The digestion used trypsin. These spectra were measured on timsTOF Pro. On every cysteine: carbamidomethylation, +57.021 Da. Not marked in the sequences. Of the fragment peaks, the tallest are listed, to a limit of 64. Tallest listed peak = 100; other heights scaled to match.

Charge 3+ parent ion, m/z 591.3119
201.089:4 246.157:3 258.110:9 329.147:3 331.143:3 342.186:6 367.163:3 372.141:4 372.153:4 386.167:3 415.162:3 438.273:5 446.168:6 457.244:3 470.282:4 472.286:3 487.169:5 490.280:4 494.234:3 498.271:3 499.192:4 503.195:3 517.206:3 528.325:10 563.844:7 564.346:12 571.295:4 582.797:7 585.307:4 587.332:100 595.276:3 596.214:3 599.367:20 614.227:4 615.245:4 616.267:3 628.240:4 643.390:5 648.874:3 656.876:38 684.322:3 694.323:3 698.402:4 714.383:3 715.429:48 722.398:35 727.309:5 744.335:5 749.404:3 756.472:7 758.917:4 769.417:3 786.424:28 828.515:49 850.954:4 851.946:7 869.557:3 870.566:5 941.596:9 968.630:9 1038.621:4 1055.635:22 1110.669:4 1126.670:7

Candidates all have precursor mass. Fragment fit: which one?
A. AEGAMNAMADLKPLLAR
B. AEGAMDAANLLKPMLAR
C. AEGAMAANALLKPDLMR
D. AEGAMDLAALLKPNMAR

Answer: B (AEGAMDAANLLKPMLAR).

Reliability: firm
Peak labels:
m/z 246.157: y2
m/z 490.280: y4
m/z 587.332: y5
m/z 715.429: y6
m/z 828.515: y7
m/z 941.596: y8
m/z 1055.635: y9
m/z 528.325: y9++
m/z 1126.670: y10
m/z 563.844: y10++
m/z 599.367: y11++
m/z 656.876: y12++
m/z 722.398: y13++
m/z 786.424: y15++
m/z 850.954: y16++
m/z 201.089: b2
m/z 258.110: b3
m/z 329.147: b4
m/z 698.402: y6-NH3
m/z 1038.621: y9-NH3
m/z 749.404: y14-NH3++
m/z 628.240: b7-H2O
m/z 585.307: precursor-H2O+++
m/z 342.186: internal PML
m/z 372.153: internal DAAN
m/z 470.282: internal LKPM